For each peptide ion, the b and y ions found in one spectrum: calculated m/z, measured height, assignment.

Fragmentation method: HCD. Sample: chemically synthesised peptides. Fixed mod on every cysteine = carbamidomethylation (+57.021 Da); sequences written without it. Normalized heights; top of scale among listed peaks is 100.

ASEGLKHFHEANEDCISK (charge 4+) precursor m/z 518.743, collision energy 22
BEGIN PEAKS
147.113 / 11% = y1
159.076 / 16% = b2
234.145 / 26% = y2
254.133 / 11% = y4^2
311.647 / 7% = y5^2
347.229 / 29% = y3
403.200 / 21% = b11^3
433.190 / 3% = y7^2
441.214 / 29% = b12^3
484.229 / 48% = b13^3
504.257 / 18% = b9^2
507.260 / 74% = y4
522.571 / 100% = b14^3
568.778 / 8% = b10^2
575.914 / 8% = b15^3
604.296 / 22% = b11^2
622.286 / 47% = y5
638.632 / 61% = y16^3
642.620 / 4% = b17^3
661.318 / 45% = b12^2
667.643 / 69% = y17^3
725.839 / 24% = b13^2
751.329 / 11% = y6
783.353 / 24% = b14^2
863.368 / 11% = b15^2
865.372 / 9% = y7
END PEAKS

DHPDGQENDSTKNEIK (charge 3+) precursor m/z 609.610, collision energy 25
BEGIN PEAKS
147.113 / 5% = y1
253.093 / 59% = b2
260.197 / 11% = y2
410.232 / 4% = y7^2
467.746 / 1% = y8^2
503.282 / 2% = y4
504.686 / 2% = b9^2
524.767 / 2% = y9^2
650.253 / 2% = b6
653.318 / 1% = y11^2
681.828 / 5% = y12^2
739.342 / 8% = y13^2
784.316 / 12% = b14^2
787.868 / 100% = y14^2
819.457 / 2% = y7
840.858 / 3% = b15^2
934.484 / 2% = y8
1008.365 / 1% = b9
END PEAKS

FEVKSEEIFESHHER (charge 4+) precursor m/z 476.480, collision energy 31
BEGIN PEAKS
175.119 / 30% = y1
221.114 / 9% = y3^2
277.118 / 45% = b2
289.643 / 14% = y4^2
304.162 / 16% = y2
314.479 / 3% = y7^3
333.159 / 41% = y5^2
352.174 / 3% = y8^3
376.187 / 4% = b3
397.681 / 17% = y6^2
425.203 / 4% = b7^2
441.220 / 47% = y3
471.215 / 96% = y7^2
509.911 / 57% = y12^3
527.757 / 33% = y8^2
542.934 / 40% = y13^3
555.279 / 4% = b9^2
578.279 / 22% = y4
585.948 / 17% = y14^3
592.278 / 21% = y9^2
656.799 / 13% = y10^2
663.317 / 3% = b11^2
665.311 / 49% = y5
700.315 / 100% = y11^2
720.356 / 6% = b6
764.363 / 34% = y12^2
794.354 / 28% = y6
849.399 / 23% = b7
941.422 / 31% = y7
962.483 / 6% = b8
1054.506 / 5% = y8
1183.549 / 5% = y9
1325.626 / 3% = b11
END PEAKS

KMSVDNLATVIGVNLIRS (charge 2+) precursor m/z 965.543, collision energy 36
BEGIN PEAKS
106.050 / 2% = y1
260.143 / 21% = b2
262.151 / 15% = y2
347.175 / 14% = b3
375.235 / 8% = y3
446.243 / 14% = b4
488.319 / 10% = y4
530.279 / 3% = b10^2
561.270 / 39% = b5
602.362 / 24% = y5
675.313 / 13% = b6
701.430 / 7% = y6
758.452 / 71% = y7
788.397 / 17% = b7
859.434 / 10% = b8
871.536 / 64% = y8
960.482 / 5% = b9
970.604 / 33% = y9
1059.550 / 7% = b10
1071.652 / 68% = y10
1142.689 / 100% = y11
1172.634 / 5% = b11
1255.773 / 25% = y12
1369.816 / 26% = y13
1484.843 / 15% = y14
END PEAKS

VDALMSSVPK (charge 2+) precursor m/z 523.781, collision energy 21
BEGIN PEAKS
147.113 / 2% = y1
215.103 / 62% = b2
244.166 / 43% = y2
286.140 / 54% = b3
324.673 / 1% = y6^2
343.234 / 4% = y3
381.215 / 8% = y7^2
399.224 / 25% = b4
416.733 / 9% = y8^2
430.266 / 7% = y4
474.247 / 1% = y9^2
517.298 / 41% = y5
530.264 / 9% = b5
617.296 / 2% = b6
648.339 / 100% = y6
704.328 / 3% = b7
761.423 / 37% = y7
803.397 / 7% = b8
832.460 / 77% = y8
947.487 / 35% = y9
END PEAKS

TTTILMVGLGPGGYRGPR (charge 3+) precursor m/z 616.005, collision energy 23
BEGIN PEAKS
203.103 / 17% = b2
304.150 / 4% = b3
417.234 / 9% = b4
430.230 / 6% = y8^2
458.741 / 24% = y9^2
515.283 / 9% = y10^2
530.318 / 5% = b5
543.794 / 51% = y11^2
593.328 / 49% = y12^2
658.848 / 74% = y13^2
661.359 / 6% = b6
715.390 / 100% = y14^2
760.427 / 4% = b7
771.932 / 29% = y15^2
817.449 / 2% = b8
822.456 / 90% = y16^2
872.980 / 1% = y17^2
END PEAKS

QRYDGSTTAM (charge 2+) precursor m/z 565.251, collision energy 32
BEGIN PEAKS
150.058 / 100% = y1
221.095 / 46% = y2
285.167 / 9% = b2
563.257 / 38% = b4
620.279 / 22% = b5
707.311 / 50% = b6
808.358 / 46% = b7
909.406 / 43% = b8
980.443 / 40% = b9
END PEAKS

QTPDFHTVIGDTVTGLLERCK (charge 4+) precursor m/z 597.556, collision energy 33
BEGIN PEAKS
147.113 / 43% = y1
230.114 / 28% = b2
353.189 / 5% = y5^2
409.731 / 5% = y6^2
438.242 / 21% = y7^2
463.245 / 22% = y3
488.766 / 55% = y8^2
538.300 / 22% = y9^2
592.287 / 47% = y4
600.321 / 6% = y16^3
646.337 / 7% = y11^2
649.344 / 15% = y17^3
674.848 / 100% = y12^2
705.371 / 52% = y5
720.037 / 29% = y19^3
731.390 / 60% = y13^2
780.924 / 59% = y14^2
818.455 / 14% = y6
831.448 / 50% = y15^2
875.477 / 69% = y7
976.524 / 99% = y8
1075.593 / 7% = y9
END PEAKS

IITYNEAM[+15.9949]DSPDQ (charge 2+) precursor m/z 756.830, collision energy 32
BEGIN PEAKS
147.076 / 41% = y1
227.175 / 18% = b2
262.103 / 29% = y2
328.223 / 9% = b3
359.156 / 100% = y3
446.188 / 10% = y4
491.286 / 1% = b4
605.329 / 1% = b5
708.250 / 5% = y6
734.372 / 4% = b6
779.288 / 1% = y7
805.409 / 4% = b7
1022.373 / 1% = y9
1067.471 / 1% = b9
END PEAKS

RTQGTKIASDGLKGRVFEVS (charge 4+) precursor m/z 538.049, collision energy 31
BEGIN PEAKS
106.050 / 27% = y1
205.118 / 8% = y2
258.156 / 1% = b2
334.161 / 1% = y3
336.693 / 1% = b6^2
386.215 / 2% = b3
393.235 / 10% = b7^2
428.754 / 4% = b8^2
443.236 / 3% = b4
461.261 / 3% = y8^2
472.270 / 4% = b9^2
523.966 / 3% = b15^3
529.783 / 29% = b10^2
535.970 / 2% = y15^3
544.284 / 16% = b5
546.314 / 15% = y10^2
556.988 / 3% = b16^3
558.294 / 7% = b11^2
606.011 / 6% = b17^3
614.836 / 5% = b12^2
631.346 / 1% = y18^3
647.344 / 3% = y12^2
649.025 / 100% = b18^3
672.379 / 10% = b6
678.883 / 2% = b13^2
682.048 / 29% = b19^3
682.862 / 15% = y13^2
707.394 / 4% = b14^2
739.404 / 10% = y14^2
785.445 / 1% = b15^2
785.463 / 1% = b7
793.420 / 9% = y7
803.452 / 2% = y15^2
921.515 / 3% = y8
973.034 / 4% = b18^2
1058.559 / 2% = b10
END PEAKS

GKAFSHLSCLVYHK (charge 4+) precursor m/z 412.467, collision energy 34
BEGIN PEAKS
147.113 / 48% = y1
186.124 / 42% = b2
224.121 / 8% = y3^2
284.172 / 91% = y2
314.664 / 12% = b6^2
371.206 / 19% = b7^2
404.229 / 6% = b4
410.213 / 5% = y6^2
414.722 / 28% = b8^2
415.213 / 9% = y10^3
447.235 / 100% = y3
453.729 / 6% = y7^2
494.737 / 31% = b9^2
510.271 / 6% = y8^2
546.303 / 54% = y4
578.800 / 9% = y9^2
622.316 / 12% = y10^2
628.320 / 24% = b6
659.388 / 16% = y5
741.404 / 8% = b7
828.436 / 5% = b8
906.450 / 15% = y7
988.467 / 8% = b9
1019.534 / 6% = y8
END PEAKS